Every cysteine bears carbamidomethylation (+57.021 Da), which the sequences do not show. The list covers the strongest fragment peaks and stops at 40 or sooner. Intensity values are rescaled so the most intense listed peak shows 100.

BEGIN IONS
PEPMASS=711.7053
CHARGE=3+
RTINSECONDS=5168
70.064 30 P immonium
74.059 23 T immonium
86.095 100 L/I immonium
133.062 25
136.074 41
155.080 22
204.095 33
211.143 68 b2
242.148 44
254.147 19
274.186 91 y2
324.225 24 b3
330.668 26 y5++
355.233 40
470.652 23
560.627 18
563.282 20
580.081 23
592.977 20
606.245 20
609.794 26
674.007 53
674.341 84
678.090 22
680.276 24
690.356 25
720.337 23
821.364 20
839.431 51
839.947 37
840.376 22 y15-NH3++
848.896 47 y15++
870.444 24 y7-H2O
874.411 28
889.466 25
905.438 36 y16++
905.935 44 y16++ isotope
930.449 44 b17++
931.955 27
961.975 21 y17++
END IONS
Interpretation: LPILEEFTTSGGLDRDDVR
Chance of being right: 0.60
Precursor neutral mass: 2132.094 Da

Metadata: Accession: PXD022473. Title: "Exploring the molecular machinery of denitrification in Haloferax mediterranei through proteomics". Species: Haloferax mediterranei ATCC 33500. The sample: strain: R-4 (ATCC 33500); material: membrane fraction (detergent micelles); genotype: wild type; treatment: anaerobic with 50 mM nitrate (denitrifying); time: 6 days anaerobic incubation; medium: 20% salt water with 0.5% yeast extract; extract: Triton X-100 solubilised membrane proteins; method: reversed-phase peptide LC, positive ESI QTOF, Auto MS/MS. Proteolytic enzyme: trypsin. Dissociation method: CID.